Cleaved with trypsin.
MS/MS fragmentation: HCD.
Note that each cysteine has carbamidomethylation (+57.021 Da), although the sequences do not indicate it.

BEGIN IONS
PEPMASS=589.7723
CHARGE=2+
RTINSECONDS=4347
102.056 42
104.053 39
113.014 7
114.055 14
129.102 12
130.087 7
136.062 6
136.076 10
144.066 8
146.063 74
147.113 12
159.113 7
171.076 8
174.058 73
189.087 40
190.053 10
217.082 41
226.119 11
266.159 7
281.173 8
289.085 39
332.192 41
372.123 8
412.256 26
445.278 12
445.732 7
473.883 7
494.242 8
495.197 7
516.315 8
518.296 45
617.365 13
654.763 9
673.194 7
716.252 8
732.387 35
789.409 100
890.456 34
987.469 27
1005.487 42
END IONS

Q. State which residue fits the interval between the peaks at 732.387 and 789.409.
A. The separation is 57.022, consistent with glycine (G) at residue mass 57.021.

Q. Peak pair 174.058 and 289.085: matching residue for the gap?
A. Spacing 115.027 -> aspartate (D), residue mass 115.027.

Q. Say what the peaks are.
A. y1 +K 147.113; y3 +GQ 332.192; y4 +L 445.278; y5 +A 516.315; y6 +T 617.365; y7 +D 732.387; y8 +G 789.409; y9 +T 890.456; y9++ 445.732; y10 +D 1005.487; b1 +(ac)-M 174.058; b2 +D 289.085; y1-H2O 129.102; y1-NH3 130.087; y10-H2O 987.469; y10-H2O++ 494.242; b3-H2O 372.123; b7-H2O 716.252; a1 146.063; int DT-CO 189.087; int DT 217.082; imm. M 104.053

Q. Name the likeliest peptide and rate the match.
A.
1. (ac)-MDTGDTALGQK (prob. 0.99)

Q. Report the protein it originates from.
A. Transcription factor HIVEP2 (HIVEP2, P31629), residues 1 to 11.

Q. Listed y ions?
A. y1, y3, y4, y5, y6, y7, y8, y9 and y10.

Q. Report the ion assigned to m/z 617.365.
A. The m/z 617.365 peak is y6, meaning the last 6 residues (TALGQK), charge 1+.

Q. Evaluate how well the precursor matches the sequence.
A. m/z (calc) = 589.7715; error = +1.3 ppm.